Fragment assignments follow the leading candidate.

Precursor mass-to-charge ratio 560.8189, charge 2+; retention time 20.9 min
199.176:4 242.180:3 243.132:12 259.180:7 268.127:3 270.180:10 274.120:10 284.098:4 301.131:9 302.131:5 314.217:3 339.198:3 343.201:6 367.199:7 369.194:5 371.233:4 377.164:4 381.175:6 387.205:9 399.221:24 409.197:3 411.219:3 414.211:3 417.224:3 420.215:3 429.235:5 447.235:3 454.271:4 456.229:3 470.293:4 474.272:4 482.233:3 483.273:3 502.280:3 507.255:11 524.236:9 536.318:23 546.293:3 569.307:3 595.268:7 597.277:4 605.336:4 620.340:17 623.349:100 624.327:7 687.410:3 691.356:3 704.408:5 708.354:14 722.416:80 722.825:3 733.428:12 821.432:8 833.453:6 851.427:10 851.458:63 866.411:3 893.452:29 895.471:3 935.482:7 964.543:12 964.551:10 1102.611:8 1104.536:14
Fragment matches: y5 = 623.349, y6 = 722.416, y7 = 851.458, b4 = 399.221, y4 = 536.318, y8 = 964.543, LE internal = 243.132, b3 = 270.180, y7-H2O = 833.453, LEVS internal = 429.235, y6-H2O = 704.408, y5-H2O = 605.336, y7-H2O++ = 417.224
Likeliest peptide: GVLEVSTIFR 99%
Modified residues: none
Elemental formula: C51H85N13O15
Bond coverage: 5 of 9
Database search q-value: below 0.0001
Protein's organism: Saccharomyces cerevisiae
Order taken from the database: G1-V2, T7-R10
Another precursor seems to contribute: LIC[+57.0215]LLSLC[+57.0215]K, 2+, precursor 560.31. Ions: b3 = 387.205, y4 = 507.255, y5 = 620.340, y6 = 733.428, y7 = 893.452

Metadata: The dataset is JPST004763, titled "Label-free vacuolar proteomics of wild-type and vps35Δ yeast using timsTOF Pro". The biological material was derived from Saccharomyces cerevisiae. Isolated vacuoles digested with the iST kit; label-free DDA-PASEF on a timsTOF Pro; searched against UniProt yeast with PEAKS Studio X at 1% FDR. Sample details: strain: BY4741; material: isolated vacuoles; genotype: vps35 deletion; time: stationary phase. The enzyme used for digestion was trypsin. Data were collected on timsTOF Pro.